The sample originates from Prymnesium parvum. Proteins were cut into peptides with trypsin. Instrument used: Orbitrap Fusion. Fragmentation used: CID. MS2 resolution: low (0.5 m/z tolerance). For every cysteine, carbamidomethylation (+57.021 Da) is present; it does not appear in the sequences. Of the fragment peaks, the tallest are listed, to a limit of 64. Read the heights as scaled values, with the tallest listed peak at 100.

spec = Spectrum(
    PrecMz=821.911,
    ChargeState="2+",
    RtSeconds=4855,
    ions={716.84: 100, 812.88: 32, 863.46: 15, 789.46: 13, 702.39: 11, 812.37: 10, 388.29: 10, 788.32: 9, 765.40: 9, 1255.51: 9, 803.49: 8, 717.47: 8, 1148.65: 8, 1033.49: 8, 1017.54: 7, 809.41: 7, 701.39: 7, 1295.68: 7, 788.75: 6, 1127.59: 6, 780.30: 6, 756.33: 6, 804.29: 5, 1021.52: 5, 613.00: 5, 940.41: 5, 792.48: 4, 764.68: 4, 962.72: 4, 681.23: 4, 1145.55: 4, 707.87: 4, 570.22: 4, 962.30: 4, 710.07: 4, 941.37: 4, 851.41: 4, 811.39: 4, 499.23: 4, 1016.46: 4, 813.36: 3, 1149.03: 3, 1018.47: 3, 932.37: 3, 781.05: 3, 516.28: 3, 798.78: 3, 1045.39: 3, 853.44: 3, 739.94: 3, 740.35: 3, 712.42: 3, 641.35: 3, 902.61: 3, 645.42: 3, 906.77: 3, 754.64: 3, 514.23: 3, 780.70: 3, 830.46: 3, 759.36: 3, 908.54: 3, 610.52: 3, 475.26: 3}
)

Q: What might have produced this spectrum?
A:
#1 LPHFDAVAFEQPSGK - almost certain, 99%

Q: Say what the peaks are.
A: 388.29 y4, 516.28 y5, 645.42 y6, 716.84 y13(2+), 765.40 y14(2+), 792.48 y7, 812.88 p-18(2+), 851.41 b8, 863.46 y8, 1033.49 y10, 1127.59 b10, 1148.65 y11, 1255.51 b11, 1295.68 y12